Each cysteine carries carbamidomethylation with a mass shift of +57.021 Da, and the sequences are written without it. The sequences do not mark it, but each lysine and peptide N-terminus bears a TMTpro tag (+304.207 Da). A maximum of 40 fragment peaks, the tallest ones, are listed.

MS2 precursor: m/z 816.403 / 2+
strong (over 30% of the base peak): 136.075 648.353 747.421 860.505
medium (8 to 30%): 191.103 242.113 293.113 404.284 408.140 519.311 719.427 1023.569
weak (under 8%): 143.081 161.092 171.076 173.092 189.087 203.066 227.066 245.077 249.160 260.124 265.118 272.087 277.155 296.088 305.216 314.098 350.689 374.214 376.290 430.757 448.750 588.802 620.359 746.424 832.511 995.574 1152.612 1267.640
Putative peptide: VDEVLYEDSSTA
Conf.: confident, 99%
Mods: only the fixed ones; Elemental formula: C64[13C]7H111N13[15N]2O28; Theoretical neutral mass: 1630.7899 Da; Cleavages seen: 9 of 11; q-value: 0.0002; Protein match: 5-formyltetrahydrofolate cyclo-ligase (MTHFS, P49914); Residues: 192-203; Taxon: Homo sapiens; Precursor neutral mass: 1630.791 Da; Order not shown by the fragments: T11-A12
Fragment assignments:
  136.075 immonium Y
  161.092 internal-ST-28
  171.076 internal-ST-18
  173.092 y2-18
  189.087 internal-ST
  191.103 y2
  203.066 internal-DS
  227.066 internal-DE-18
  245.077 internal-DE
  249.160 internal-LY-28
  260.124 y3-18
  265.118 internal-YE-28
  277.155 internal-LY
  293.113 internal-YE
  305.216 intact tag
  376.290 a1
  404.284 b1
  408.140 internal-YED
  519.311 b2
  620.359 a3
  648.353 b3
  719.427 a4
  747.421 b4
  832.511 a5
  860.505 b5
  995.574 a6
  1023.569 b6
  1152.612 b7
  1267.640 b8

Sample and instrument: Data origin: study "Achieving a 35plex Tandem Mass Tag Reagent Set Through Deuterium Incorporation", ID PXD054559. Sampled organism(s): Homo sapiens. Sample conditions: material: cells. enzyme=trypsin. Fragmentation technique: HCD.